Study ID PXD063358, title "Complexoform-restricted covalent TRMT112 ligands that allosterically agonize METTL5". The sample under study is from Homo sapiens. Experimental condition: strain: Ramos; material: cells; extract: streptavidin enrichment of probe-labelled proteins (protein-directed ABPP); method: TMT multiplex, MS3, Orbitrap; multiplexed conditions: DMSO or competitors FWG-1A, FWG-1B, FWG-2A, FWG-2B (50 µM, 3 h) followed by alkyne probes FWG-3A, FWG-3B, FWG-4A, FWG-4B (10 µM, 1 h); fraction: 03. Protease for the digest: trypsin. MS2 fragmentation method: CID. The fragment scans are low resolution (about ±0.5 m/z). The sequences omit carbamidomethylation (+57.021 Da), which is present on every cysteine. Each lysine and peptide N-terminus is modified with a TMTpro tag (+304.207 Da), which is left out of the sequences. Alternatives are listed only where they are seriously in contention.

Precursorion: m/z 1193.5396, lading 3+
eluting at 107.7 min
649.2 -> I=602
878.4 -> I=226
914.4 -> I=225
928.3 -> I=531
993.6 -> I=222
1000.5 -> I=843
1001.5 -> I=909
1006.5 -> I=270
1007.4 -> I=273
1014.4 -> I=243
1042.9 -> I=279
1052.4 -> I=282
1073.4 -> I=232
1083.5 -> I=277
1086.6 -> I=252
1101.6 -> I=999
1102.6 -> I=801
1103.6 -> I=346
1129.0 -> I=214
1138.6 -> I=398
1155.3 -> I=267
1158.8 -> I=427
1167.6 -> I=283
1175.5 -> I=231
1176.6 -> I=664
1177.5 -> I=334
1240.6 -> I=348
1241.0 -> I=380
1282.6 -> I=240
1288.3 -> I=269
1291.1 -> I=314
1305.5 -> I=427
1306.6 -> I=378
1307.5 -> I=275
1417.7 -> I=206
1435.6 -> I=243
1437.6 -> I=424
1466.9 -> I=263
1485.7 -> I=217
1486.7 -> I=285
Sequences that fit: {"SISGSTYTPSEAGNELDMELGEEEVEEESR": "tentative"}
Precursor neutral mass: 3577.597 Da
Fragment assignments:
m/z 649.2: y5
m/z 1000.5: b7
m/z 1006.5: y8
m/z 1007.4: b17++
m/z 1073.4: b18++
m/z 1101.6: b8
m/z 1102.6: b8 M+1
m/z 1129.0: b19-H2O++ or b19-NH3++
m/z 1175.5: y10-NH3
m/z 1305.5: y11
m/z 1306.6: y11 M+1
m/z 1485.7: b12